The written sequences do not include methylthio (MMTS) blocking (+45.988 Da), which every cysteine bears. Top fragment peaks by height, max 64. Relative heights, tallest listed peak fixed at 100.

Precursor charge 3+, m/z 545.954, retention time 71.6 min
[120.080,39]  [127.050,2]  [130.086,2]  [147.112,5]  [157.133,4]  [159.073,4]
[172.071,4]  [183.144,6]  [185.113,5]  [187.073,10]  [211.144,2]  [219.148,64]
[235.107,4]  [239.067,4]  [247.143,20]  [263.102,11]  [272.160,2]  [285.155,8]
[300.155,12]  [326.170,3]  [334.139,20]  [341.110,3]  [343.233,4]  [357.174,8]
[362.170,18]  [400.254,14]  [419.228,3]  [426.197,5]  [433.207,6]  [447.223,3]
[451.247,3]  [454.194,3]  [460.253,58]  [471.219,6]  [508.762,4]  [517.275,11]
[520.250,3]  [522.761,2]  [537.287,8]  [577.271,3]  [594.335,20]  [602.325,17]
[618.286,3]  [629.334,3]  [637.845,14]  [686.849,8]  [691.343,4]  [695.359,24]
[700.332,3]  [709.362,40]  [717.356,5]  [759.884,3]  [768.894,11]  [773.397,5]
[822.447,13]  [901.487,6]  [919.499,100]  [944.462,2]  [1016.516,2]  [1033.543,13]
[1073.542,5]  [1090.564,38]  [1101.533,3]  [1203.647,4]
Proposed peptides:
#1 VFDALGNPIDGHGPVK, confident, 99%
PTMs: none | Monoisotopic mass: 1634.8417 Da | Cleavages seen: 13 of 15
Peak labels: 120.080 Imm-F, 130.086 y1-17, 147.112 y1, 172.071 GN internal, 187.073 DA internal, 211.144 PI internal, 219.148 a2, 235.107 FD-28 internal, 247.143 b2, 263.102 FD internal, 285.155 LGN internal, 300.155 DAL internal, 326.170 PID internal, 334.139 FDA internal, 343.233 y3, 357.174 DALG internal, 362.170 b3, 400.254 y4, 433.207 b4, 447.223 FDAL internal, 451.247 y9-18^2, 460.253 y9^2, 508.762 y10-17^2, 517.275 y10^2, 520.250 PIDGH internal, 577.271 PIDGHG internal, 594.335 y6, 602.325 y12^2, 629.334 y13-17^2, 637.845 y13^2, 695.359 y14^2, 700.332 b7-17, 709.362 y7, 717.356 b7, 759.884 y15-18^2, 768.894 y15^2, 822.447 y8, 901.487 y9-18, 919.499 y9, 1016.516 y10-17, 1033.543 y10, 1073.542 y11-17, 1090.564 y11, 1203.647 y12

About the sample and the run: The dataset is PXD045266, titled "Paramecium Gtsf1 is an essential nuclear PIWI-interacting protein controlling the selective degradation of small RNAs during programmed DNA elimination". Sample from Paramecium triaurelia. Experimental condition: strain: 51; material: whole cells; time: about 1.5 h before onset of autogamy; extract: anti-FLAG immunoprecipitation. The peptides result from digestion with trypsin. Recorded on LTQ Orbitrap Elite.